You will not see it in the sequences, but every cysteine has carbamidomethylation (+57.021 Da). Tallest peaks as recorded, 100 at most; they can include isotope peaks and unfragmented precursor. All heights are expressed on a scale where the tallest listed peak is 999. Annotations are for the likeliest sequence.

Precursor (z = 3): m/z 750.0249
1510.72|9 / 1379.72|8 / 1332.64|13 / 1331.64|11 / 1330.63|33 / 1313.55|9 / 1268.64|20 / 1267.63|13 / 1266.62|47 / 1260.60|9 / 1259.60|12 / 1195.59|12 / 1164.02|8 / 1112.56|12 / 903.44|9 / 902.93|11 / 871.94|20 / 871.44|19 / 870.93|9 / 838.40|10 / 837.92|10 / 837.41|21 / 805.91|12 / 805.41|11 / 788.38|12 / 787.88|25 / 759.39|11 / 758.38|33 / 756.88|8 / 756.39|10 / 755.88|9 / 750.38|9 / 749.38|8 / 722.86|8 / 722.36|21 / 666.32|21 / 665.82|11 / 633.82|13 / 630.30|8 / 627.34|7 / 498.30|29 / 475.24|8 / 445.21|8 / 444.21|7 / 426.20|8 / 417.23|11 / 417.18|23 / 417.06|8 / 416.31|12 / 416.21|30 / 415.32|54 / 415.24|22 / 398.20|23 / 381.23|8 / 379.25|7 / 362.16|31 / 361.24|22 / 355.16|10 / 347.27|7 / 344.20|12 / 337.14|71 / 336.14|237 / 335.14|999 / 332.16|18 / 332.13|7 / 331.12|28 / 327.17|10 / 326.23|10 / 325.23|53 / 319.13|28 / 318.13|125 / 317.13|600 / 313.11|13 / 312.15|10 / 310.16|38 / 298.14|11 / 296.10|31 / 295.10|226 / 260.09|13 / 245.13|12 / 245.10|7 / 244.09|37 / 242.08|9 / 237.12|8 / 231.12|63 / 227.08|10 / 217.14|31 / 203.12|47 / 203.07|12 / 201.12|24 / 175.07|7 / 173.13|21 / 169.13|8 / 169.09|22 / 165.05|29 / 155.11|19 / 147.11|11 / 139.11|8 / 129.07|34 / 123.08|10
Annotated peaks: y9-CH4SO 1266.62 | b3 244.09 | b2 129.07 | y6 758.38 | y9 1330.63 | y4 498.30 | b4 331.12 | y11++ 787.88 | y3 361.24 | y12++ 837.41 | y10++ 722.36 | y9-CH4SO M+2 1268.64 | b4-H2O 313.11 | y9-CH4SO++ 633.82 | y9-CH4SO M+1 1267.63 | y12-CH4SO++ M+1 805.91 | y7 1112.56 | y11++ M+1 788.38 | y8-CH4SO 1195.59 | y8 1259.60 | y9++ 665.82 | y13++ 902.93 | y1 147.11 | y6 M+1 759.39 | y12-CH4SO++ 805.41 | y11-CH4SO++ M+1 756.39 | y12++ M+1 837.92 | y13++ M+1 903.44 | y8 M+1 1260.60 | y11-CH4SO++ 755.88 | y13-CH4SO++ 870.93 | y10-CH4SO 1379.72 | y10++ M+1 722.86 | b5-H2O 426.20 | y8++ 630.30 | b3 M+1 245.10 | y5 627.34 | b4 M+1 332.13
Likeliest peptide: AGDSLMVMIAM[+15.9949]K[+226.0776]MEHTIK
ID confidence: 40%
Alternatives: none found

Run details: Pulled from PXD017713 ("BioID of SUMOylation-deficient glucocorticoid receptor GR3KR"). Sample organism: Homo sapiens. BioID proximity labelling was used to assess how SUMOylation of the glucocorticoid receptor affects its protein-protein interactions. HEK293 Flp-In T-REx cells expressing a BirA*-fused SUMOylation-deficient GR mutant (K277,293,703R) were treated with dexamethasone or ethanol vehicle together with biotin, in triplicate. Sample conditions: strain: Flp-In 293 T-REx; material: cells; genotype: BirA*-GR3KR SUMOylation-deficient glucocorticoid receptor (K277,293,703R), tetracycline-inducible; treatment: vehicle (ethanol); time: 6 h; extract: Strep-Tactin biotin pull-down. The enzyme used for digestion was trypsin. Spectra were acquired by HCD fragmentation; the instrument was LTQ Orbitrap Elite.